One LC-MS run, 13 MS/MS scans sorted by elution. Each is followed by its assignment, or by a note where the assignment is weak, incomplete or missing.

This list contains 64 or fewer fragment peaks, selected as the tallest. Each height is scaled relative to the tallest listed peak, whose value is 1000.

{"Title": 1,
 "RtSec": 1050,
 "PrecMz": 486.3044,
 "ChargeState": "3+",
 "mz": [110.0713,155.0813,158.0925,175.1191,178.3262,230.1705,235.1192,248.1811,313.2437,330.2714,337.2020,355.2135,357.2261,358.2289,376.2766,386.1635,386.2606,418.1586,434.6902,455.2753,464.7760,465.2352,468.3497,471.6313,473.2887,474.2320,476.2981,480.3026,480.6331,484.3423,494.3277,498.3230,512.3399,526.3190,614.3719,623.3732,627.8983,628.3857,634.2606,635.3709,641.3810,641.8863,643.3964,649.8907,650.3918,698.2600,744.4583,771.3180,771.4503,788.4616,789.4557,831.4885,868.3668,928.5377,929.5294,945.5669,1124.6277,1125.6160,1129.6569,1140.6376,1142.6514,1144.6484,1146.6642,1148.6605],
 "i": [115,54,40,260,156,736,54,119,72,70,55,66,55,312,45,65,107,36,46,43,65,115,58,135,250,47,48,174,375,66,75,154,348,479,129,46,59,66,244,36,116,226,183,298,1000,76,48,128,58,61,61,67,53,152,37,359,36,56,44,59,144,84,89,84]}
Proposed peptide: GPK[TMT6plex]PSTQK[TMT6plex]R, probability 35% / none of these, probability 65%
Measured neutral mass: 1455.891 Da
Peak identities: 155.0813 is b2; 158.0925 is y1-NH3; 175.1191 is y1; 230.1705 is intact tag; 464.7760 is y6-NH3++; 473.2887 is y6++; 480.3026 is precursor-H2O+++; 480.6331 is precursor-NH3+++; 484.3423 is a3; 494.3277 is b3-H2O; 512.3399 is b3; 643.3964 is int. K[TMT6plex]PST; 744.4583 is y4-NH3; 831.4885 is y5-NH3; 928.5377 is y6-NH3; 945.5669 is y6

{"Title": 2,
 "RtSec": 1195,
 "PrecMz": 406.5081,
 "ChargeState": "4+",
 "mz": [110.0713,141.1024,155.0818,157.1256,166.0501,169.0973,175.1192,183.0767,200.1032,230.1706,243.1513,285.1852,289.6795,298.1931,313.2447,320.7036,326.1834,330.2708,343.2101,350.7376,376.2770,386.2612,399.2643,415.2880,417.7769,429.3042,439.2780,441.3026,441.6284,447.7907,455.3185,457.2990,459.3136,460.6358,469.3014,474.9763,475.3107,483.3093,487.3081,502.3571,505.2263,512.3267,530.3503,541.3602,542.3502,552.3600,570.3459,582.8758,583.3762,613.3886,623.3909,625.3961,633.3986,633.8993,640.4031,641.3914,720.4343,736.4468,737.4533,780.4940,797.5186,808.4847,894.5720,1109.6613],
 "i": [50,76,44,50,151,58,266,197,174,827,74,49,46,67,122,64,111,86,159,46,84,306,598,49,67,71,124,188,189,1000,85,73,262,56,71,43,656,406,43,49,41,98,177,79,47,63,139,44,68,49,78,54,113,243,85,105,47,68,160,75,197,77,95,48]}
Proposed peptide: AQTK[TMT6plex]APPK[TMT6plex]PAR, probability 99%
Error: -0.0 ppm | Intensity explained: 67% | Measured neutral mass: 1622.003 Da
Peak identities: 141.1024 is int. AP-CO; 169.0973 is int. AP; 175.1192 is y1; 183.0767 is b2-NH3; 200.1032 is b2; 230.1706 is intact tag; 320.7036 is b4-H2O++; 326.1834 is y3-NH3; 343.2101 is y3; 350.7376 is y4++; 399.2643 is y5++; 429.3042 is int. K[TMT6plex]A; 439.2780 is y6-NH3++; 441.3026 is int. TK[TMT6plex]-H2O; 441.6284 is y8+++; 447.7907 is y6++; 455.3185 is int. PK[TMT6plex]; 459.3136 is int. TK[TMT6plex]; 475.3107 is y9+++; 483.3093 is y7++; 530.3503 is int. TK[TMT6plex]A; 640.4031 is b4-H2O; 780.4940 is y5-NH3; 797.5186 is y5; 808.4847 is b6-H2O; 894.5720 is y6

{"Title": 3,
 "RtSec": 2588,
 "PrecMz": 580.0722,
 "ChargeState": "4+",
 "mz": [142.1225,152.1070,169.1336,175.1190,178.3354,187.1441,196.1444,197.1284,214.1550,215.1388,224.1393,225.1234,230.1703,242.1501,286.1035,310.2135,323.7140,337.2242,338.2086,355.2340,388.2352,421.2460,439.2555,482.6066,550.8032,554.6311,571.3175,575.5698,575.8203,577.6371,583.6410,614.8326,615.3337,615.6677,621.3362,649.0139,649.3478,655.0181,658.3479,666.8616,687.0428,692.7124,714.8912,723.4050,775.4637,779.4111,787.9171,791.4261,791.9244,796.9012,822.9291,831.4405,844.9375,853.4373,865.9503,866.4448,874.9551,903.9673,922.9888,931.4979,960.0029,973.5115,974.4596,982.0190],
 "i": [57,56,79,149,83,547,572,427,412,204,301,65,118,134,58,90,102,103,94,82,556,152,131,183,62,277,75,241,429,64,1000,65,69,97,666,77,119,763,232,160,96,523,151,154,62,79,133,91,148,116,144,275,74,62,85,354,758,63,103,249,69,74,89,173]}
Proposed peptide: QLLTLSSELSQARDENK[TMT6plex]R, probability 99%
Error: -0.1 ppm | Intensity explained: 81% | Measured neutral mass: 2316.260 Da
Peak identities: 175.1190 is y1; 187.1441 is int. LT-CO; 197.1284 is int. LT-H2O; 214.1550 is a2; 215.1388 is int. LT; 224.1393 is b2-H2O; 225.1234 is b2-NH3; 230.1703 is intact tag; 242.1501 is b2; 323.7140 is y3++; 337.2242 is b3-H2O; 338.2086 is b3-NH3; 355.2340 is b3; 388.2352 is y4++; 439.2555 is b4-NH3; 482.6066 is y10+++; 550.8032 is y7-NH3++; 554.6311 is y12+++; 575.5698 is precursor-H2O++++; 575.8203 is precursor-NH3++++; 583.6410 is y13+++; 614.8326 is y8-NH3++; 615.3337 is y8-NH3++ isotope; 621.3362 is y14+++; 655.0181 is y15+++; 658.3479 is y9-NH3++; 666.8616 is y9++; 692.7124 is y16+++; 714.8912 is y10-NH3++; 723.4050 is y10++; 775.4637 is y4; 779.4111 is y11-NH3++; 822.9291 is y12-NH3++; 831.4405 is y12++; 865.9503 is y13-H2O++; 866.4448 is y13-NH3++; 874.9551 is y13++; 922.9888 is y14-NH3++; 931.4979 is y14++; 973.5115 is y15-NH3++; 982.0190 is y15++

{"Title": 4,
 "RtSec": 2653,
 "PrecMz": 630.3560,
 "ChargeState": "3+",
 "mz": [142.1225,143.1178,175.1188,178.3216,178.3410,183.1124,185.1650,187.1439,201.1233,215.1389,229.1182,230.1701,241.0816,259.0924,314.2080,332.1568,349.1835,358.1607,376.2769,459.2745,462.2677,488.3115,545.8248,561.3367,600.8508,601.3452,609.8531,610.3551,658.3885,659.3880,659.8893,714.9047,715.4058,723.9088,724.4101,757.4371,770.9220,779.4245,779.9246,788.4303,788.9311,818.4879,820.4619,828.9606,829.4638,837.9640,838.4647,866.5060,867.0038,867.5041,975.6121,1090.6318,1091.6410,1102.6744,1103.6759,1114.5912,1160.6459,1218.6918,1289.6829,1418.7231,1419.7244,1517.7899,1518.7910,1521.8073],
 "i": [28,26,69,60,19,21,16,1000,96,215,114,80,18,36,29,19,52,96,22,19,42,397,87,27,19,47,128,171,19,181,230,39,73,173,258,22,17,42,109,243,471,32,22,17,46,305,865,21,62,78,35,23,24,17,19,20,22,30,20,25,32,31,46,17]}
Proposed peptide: TIVEEVQDGK[TMT6plex]VISSR, probability 99%
Error: -0.4 ppm | Intensity explained: 67% | Measured neutral mass: 1888.046 Da
Peak identities: 175.1188 is y1; 183.1124 is int. IS-H2O; 187.1439 is a2; 201.1233 is int. IS; 215.1389 is b2; 229.1182 is int. VE; 230.1701 is intact tag; 241.0816 is int. EE-H2O; 259.0924 is int. EE; 314.2080 is b3; 332.1568 is y3-NH3; 349.1835 is y3; 358.1607 is int. VEE; 462.2677 is y4; 488.3115 is y7++; 545.8248 is y8++; 561.3367 is y5; 600.8508 is y9-H2O++; 601.3452 is y9-NH3++; 609.8531 is y9++; 610.3551 is y9++ isotope; 659.3880 is y10++; 659.8893 is y10++ isotope; 714.9047 is y11-H2O++; 723.9088 is y11++; 724.4101 is y11++ isotope; 779.4245 is y12-H2O++; 779.9246 is y12-NH3++; 788.4303 is y12++; 828.9606 is y13-H2O++; 837.9640 is y13++; 975.6121 is y7; 1090.6318 is y8; 1091.6410 is y8 isotope; 1218.6918 is y9

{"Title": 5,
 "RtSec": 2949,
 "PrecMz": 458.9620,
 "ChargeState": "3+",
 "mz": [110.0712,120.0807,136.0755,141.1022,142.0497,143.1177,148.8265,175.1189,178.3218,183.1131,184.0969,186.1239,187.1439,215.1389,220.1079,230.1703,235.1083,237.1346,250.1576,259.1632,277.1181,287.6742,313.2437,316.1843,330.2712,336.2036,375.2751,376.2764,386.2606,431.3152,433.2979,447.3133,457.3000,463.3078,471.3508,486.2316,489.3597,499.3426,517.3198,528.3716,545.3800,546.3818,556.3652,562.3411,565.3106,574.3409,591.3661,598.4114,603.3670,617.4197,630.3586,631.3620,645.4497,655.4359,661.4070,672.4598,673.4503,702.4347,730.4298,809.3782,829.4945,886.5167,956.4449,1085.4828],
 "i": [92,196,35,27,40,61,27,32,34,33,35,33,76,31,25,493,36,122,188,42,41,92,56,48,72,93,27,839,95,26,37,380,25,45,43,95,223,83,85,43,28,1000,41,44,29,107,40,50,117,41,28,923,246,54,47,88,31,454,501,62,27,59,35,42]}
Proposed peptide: [TMT6plex]-SK[Lactyl]GGVVGIK[TMT6plex], probability 75% / none of these, probability 25%
Measured neutral mass: 1373.864 Da
Peak identities: 230.1703 is intact tag; 250.1576 is b2-H2O++; 259.1632 is b2++; 287.6742 is b3++; 316.1843 is b4++; 376.2764 is y1; 471.3508 is y2-H2O; 489.3597 is y2; 517.3198 is b2; 528.3716 is y3-H2O; 546.3818 is y3; 574.3409 is b3; 603.3670 is a4; 631.3620 is b4; 645.4497 is y4; 702.4347 is a5; 730.4298 is b5; 829.4945 is b6; 886.5167 is b7

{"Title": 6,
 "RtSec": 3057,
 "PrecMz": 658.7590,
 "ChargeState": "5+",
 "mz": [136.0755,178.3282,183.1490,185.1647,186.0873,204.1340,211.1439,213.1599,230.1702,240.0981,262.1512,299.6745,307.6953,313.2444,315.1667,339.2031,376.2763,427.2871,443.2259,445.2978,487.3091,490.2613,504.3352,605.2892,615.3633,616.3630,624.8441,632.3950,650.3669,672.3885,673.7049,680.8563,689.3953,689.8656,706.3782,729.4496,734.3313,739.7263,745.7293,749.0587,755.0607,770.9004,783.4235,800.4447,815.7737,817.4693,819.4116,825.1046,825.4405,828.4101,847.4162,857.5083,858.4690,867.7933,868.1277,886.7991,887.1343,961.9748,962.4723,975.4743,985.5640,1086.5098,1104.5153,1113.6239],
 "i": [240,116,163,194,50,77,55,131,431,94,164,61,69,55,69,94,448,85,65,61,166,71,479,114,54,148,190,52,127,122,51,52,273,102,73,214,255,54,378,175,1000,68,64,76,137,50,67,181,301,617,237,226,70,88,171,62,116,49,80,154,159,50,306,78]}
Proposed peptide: EDYK[TMT6plex]VRIDEYDYSK[TMT6plex]PIQGQQK[TMT6plex], probability 90%
Error: -0.4 ppm | Intensity explained: 50% | Measured neutral mass: 3288.759 Da
Peak identities: 136.0755 is imm(Y); 230.1702 is intact tag; 339.2031 is int. PIQ; 376.2763 is y1; 487.3091 is y2-NH3; 504.3352 is y2; 615.3633 is y3-NH3; 624.8441 is b8++; 632.3950 is y3; 672.3885 is y4-NH3; 680.8563 is b9-NH3++; 755.0607 is b14+++; 770.9004 is b10++; 800.4447 is y5-NH3; 817.4693 is y5; 819.4116 is b11-H2O++; 825.1046 is b16+++; 825.4405 is b16+++ isotope; 828.4101 is b11++; 867.7933 is b17+++; 868.1277 is b17+++ isotope; 886.7991 is b18+++; 887.1343 is b18+++ isotope

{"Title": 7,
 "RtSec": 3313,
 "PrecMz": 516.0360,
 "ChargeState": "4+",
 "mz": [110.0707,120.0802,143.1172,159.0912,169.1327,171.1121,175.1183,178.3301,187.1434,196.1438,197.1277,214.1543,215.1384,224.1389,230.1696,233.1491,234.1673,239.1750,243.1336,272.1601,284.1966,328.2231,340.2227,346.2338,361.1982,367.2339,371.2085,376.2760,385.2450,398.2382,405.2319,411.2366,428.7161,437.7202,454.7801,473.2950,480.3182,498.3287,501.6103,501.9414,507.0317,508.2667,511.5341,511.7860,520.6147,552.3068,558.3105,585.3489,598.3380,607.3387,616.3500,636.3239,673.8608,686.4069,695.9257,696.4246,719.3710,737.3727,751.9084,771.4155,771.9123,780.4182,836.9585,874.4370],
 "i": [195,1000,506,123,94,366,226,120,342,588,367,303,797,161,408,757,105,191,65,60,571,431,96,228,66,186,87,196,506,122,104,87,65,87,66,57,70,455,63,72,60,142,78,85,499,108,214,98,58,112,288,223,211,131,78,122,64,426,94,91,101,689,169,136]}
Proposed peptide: QIFLGGVDK[TMT6plex]HTQFWR, probability 99%
Error: -0.5 ppm | Intensity explained: 52% | Measured neutral mass: 2060.115 Da
Peak identities: 110.0707 is imm(H); 120.0802 is imm(F); 143.1172 is int. LG-CO; 159.0912 is imm(W); 171.1121 is int. LG; 175.1183 is y1; 214.1543 is a2; 224.1389 is b2-H2O; 230.1696 is intact tag; 361.1982 is y2; 371.2085 is b3-H2O; 411.2366 is y7+++; 428.7161 is y6-H2O++; 437.7202 is y6++; 473.2950 is int. DK[TMT6plex]; 501.6103 is y10+++; 501.9414 is y10+++ isotope; 508.2667 is y3; 511.5341 is precursor-H2O++++; 511.7860 is precursor-NH3++++; 520.6147 is y11+++; 558.3105 is y12+++; 585.3489 is b9-H2O++; 598.3380 is b6-H2O; 607.3387 is y13+++; 616.3500 is b6; 636.3239 is y4; 673.8608 is y8++; 719.3710 is y5-H2O; 737.3727 is y5; 751.9084 is y10++; 771.4155 is y11-H2O++; 771.9123 is y11-NH3++; 780.4182 is y11++; 836.9585 is y12++; 874.4370 is y6

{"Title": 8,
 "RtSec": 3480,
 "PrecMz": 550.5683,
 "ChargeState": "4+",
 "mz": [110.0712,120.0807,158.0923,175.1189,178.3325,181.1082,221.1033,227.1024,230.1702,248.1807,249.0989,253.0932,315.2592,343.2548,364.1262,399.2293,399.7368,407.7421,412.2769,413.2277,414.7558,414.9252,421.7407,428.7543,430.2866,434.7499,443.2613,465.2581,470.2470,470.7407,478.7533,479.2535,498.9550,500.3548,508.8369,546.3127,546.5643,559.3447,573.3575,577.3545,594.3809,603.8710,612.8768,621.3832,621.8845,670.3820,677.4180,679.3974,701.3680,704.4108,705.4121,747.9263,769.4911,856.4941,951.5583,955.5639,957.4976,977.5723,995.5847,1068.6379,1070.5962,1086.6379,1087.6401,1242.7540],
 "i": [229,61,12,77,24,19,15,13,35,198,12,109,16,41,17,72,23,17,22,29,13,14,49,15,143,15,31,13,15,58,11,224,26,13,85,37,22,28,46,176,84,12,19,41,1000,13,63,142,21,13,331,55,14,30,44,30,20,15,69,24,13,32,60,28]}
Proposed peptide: unidentified
Measured neutral mass: 2198.244 Da

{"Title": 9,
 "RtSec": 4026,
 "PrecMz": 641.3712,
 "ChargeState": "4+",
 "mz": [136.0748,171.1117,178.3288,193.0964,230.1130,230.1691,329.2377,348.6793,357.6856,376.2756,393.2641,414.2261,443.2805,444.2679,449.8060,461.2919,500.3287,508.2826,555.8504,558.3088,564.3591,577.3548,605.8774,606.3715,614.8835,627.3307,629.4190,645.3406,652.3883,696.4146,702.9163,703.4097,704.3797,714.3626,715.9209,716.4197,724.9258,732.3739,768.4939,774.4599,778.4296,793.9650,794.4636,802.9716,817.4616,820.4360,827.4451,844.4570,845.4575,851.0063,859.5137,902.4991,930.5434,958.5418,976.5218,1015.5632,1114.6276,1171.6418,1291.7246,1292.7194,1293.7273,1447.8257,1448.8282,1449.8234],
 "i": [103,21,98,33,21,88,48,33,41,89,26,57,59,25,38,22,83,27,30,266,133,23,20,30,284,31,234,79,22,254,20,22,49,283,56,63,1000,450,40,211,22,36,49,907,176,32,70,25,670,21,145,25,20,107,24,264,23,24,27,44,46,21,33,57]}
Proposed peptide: [TMT6plex]-VNN[Deamidated]SSLIGVGYTQTLRPGVK[TMT6plex], probability 70% / [TMT6plex]-VN[Deamidated]NSSLIGVGYTQTLRPGVK[TMT6plex], probability 25%
Same sequence; the site is what is uncertain.
Measured neutral mass: 2561.456 Da
Peak identities for the first candidate: 136.0748 is imm(Y); 171.1117 is int. IG; 230.1130 is int. TQ; 230.1691 is intact tag; 329.2377 is b1; 376.2756 is y1; 393.2641 is y5++; 443.2805 is b2; 449.8060 is y6++; 500.3287 is y7++; 555.8504 is y8-NH3++; 558.3088 is b3; 564.3591 is y8++; 605.8774 is y9-H2O++; 606.3715 is y9-NH3++; 614.8835 is y9++; 627.3307 is b4-H2O; 629.4190 is y4; 645.3406 is b4; 696.4146 is y10++; 704.3797 is a5; 714.3626 is b5-H2O; 715.9209 is y11-H2O++; 716.4197 is y11-H2O++ isotope; 724.9258 is y11++; 732.3739 is b5; 768.4939 is y5-NH3; 774.4599 is y12++; 793.9650 is y13-H2O++; 794.4636 is y13-NH3++; 802.9716 is y13++; 817.4616 is a6; 827.4451 is b6-H2O; 845.4575 is b6; 851.0063 is y14-NH3++; 859.5137 is y14++; 930.5434 is a7; 958.5418 is b7; 1015.5632 is b8; 1114.6276 is b9

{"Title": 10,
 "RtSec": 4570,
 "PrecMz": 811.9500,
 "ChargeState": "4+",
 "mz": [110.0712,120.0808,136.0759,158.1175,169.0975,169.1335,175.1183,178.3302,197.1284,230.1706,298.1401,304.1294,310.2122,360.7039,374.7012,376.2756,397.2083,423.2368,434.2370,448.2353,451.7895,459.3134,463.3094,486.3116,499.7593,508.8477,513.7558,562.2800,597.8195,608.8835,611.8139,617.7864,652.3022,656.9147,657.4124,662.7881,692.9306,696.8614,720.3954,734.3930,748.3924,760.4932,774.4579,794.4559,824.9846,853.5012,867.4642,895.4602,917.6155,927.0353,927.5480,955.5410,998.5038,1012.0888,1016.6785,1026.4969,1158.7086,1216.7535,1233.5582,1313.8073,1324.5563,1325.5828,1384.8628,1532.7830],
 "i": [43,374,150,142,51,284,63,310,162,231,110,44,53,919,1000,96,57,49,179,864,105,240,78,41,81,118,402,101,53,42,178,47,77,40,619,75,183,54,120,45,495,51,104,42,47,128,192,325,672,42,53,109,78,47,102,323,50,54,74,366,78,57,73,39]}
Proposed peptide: [TMT6plex]-LND[Dehydrated]GHFMPVLGFGTYAPAEVPK[TMT6plex]SK[TMT6plex], probability 85% / none of these, probability 15%
Error: -0.4 ppm | Intensity explained: 76% | Measured neutral mass: 3243.771 Da
Peak identities: 110.0712 is imm(H); 120.0808 is imm(F); 136.0759 is imm(Y); 169.0975 is int. AP; 169.1335 is int. PV-CO; 197.1284 is int. PV; 230.1706 is intact tag; 298.1401 is int. PAE; 310.2122 is int. PVL; 374.7012 is b5++; 376.2756 is y1; 397.2083 is int. PAEV; 448.2353 is b6++; 459.3134 is y4++; 463.3094 is y2; 508.8477 is y5++; 513.7558 is b7++; 562.2800 is b8++; 608.8835 is y7++; 611.8139 is b9++; 657.4124 is y8++; 692.9306 is y9++; 696.8614 is b11++; 720.3954 is a5; 748.3924 is b5; 774.4579 is y10++; 824.9846 is y11++; 853.5012 is y12++; 867.4642 is a6; 895.4602 is b6; 917.6155 is y4; 927.0353 is y13++; 955.5410 is y14++; 998.5038 is a7; 1012.0888 is y15++; 1016.6785 is y5; 1026.4969 is b7; 1216.7535 is y7; 1313.8073 is y8; 1384.8628 is y9

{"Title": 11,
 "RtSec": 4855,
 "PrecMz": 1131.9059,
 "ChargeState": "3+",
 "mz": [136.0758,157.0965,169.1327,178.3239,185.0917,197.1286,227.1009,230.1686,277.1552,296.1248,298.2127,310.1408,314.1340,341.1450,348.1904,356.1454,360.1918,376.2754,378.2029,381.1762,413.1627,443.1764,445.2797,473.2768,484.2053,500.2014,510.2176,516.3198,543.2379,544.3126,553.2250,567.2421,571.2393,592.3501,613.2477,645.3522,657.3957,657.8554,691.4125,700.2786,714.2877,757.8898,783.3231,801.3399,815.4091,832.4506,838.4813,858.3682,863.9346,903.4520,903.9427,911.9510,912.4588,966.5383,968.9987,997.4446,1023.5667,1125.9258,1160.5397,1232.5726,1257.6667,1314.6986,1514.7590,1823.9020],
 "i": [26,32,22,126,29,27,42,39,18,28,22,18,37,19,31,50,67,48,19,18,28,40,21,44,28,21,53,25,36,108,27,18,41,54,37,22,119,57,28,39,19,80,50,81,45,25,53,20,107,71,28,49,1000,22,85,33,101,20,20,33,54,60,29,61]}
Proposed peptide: SPEEGAETPVYLALLPPDAEGPHGQFVSEK[TMT6plex], probability 99%
Error: -0.6 ppm | Intensity explained: 89% | Measured neutral mass: 3392.696 Da
Peak identities: 136.0758 is imm(Y); 157.0965 is a2; 169.1327 is int. PV-CO; 185.0917 is b2; 197.1286 is int. PV; 227.1009 is int. PE; 230.1686 is intact tag; 277.1552 is int. YL; 296.1248 is b3-H2O; 298.2127 is int. LAL; 310.1408 is int. PPD; 314.1340 is b3; 348.1904 is int. YLA; 356.1454 is int. PEE; 360.1918 is int. PVY; 376.2754 is y1; 381.1762 is int. PPDA; 413.1627 is int. PEEG; 443.1764 is b4; 473.2768 is int. PVYL; 484.2053 is int. PEEGA; 500.2014 is b5; 510.2176 is int. PPDAE; 543.2379 is a6; 544.3126 is int. PVYLA; 553.2250 is b6-H2O; 567.2421 is int. PPDAEG; 571.2393 is b6; 592.3501 is y3; 613.2477 is int. PEEGAE; 657.3957 is int. PVYLAL; 657.8554 is y10++; 691.4125 is y4; 700.2786 is b7; 757.8898 is y12++; 783.3231 is b8-H2O; 801.3399 is b8; 815.4091 is y13++; 838.4813 is y5; 863.9346 is y14++; 903.4520 is y15-H2O++; 903.9427 is y15-NH3++; 912.4588 is y15++; 966.5383 is y6; 968.9987 is y16++; 997.4446 is b10; 1023.5667 is y7; 1257.6667 is y9; 1314.6986 is y10; 1514.7590 is y12; 1823.9020 is y15

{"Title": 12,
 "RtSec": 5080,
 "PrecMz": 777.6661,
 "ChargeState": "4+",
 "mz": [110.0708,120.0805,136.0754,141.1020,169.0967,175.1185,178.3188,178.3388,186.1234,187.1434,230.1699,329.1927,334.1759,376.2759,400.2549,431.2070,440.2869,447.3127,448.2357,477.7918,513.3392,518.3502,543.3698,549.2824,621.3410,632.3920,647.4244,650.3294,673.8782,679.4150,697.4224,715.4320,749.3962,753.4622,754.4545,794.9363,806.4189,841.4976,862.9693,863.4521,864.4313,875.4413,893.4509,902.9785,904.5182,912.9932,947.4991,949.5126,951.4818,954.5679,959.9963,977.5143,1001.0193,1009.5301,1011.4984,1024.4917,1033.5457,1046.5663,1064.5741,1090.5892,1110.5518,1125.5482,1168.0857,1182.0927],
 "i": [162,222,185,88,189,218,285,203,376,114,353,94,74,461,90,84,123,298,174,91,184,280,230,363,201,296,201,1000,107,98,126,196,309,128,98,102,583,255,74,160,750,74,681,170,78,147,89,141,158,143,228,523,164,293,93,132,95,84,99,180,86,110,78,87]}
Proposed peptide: [TMT6plex]-YIN[Deamidated]ENLIVNTDELGRDC[Carbamidomethyl]LINAAK[TMT6plex], probability 55% / [TMT6plex]-YINEN[Deamidated]LIVNTDELGRDC[Carbamidomethyl]LINAAK[TMT6plex], probability 45%
Same sequence; the site is what is uncertain.
Measured neutral mass: 3106.635 Da
Peak identities for the first candidate: 136.0754 is imm(Y); 230.1699 is intact tag; 376.2759 is y1; 440.2869 is int. NLIV; 447.3127 is y2; 518.3502 is y3; 621.3410 is b3; 632.3920 is y4; 673.8782 is y10++; 794.9363 is y12++; 864.4313 is b5; 902.9785 is y14++; 949.5126 is a6; 951.4818 is y15-NH3++; 959.9963 is y15++; 977.5143 is b6; 1001.0193 is y16-NH3++; 1009.5301 is y16++; 1090.5892 is b7; 1125.5482 is b17++; 1182.0927 is b18++

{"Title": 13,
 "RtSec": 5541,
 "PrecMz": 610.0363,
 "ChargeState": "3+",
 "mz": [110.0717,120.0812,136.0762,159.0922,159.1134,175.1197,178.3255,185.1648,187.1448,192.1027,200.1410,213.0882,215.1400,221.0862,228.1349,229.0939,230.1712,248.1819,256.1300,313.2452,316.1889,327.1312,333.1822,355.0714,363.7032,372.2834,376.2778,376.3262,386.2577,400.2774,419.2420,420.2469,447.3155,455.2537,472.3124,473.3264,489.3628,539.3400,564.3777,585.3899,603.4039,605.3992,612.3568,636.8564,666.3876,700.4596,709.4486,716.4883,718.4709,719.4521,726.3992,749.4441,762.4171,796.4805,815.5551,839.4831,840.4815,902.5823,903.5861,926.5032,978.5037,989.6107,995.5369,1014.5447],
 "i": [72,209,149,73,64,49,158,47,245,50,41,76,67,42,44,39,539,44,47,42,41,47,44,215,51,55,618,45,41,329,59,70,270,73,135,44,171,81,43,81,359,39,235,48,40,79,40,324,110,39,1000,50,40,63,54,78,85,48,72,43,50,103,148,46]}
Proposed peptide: [TMT6plex]-GLPDNISSVLNK[TMT6plex]L, probability 99%
Error: -0.0 ppm | Intensity explained: 48% | Measured neutral mass: 1827.087 Da
Peak identities: 230.1712 is intact tag; 327.1312 is int. PDN; 372.2834 is a2; 400.2774 is b2; 489.3628 is y2; 585.3899 is y3-H2O; 603.4039 is y3; 612.3568 is b4; 666.3876 is y10++; 716.4883 is y4; 726.3992 is b5; 815.5551 is y5; 839.4831 is b6; 840.4815 is b12-NH3++; 902.5823 is y6; 926.5032 is b7; 989.6107 is y7; 995.5369 is b8-H2O

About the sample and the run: The biological material was derived from Homo sapiens. Proteins were proteolysed with trypsin. How were the spectra acquired? On Orbitrap Fusion Lumos, using HCD.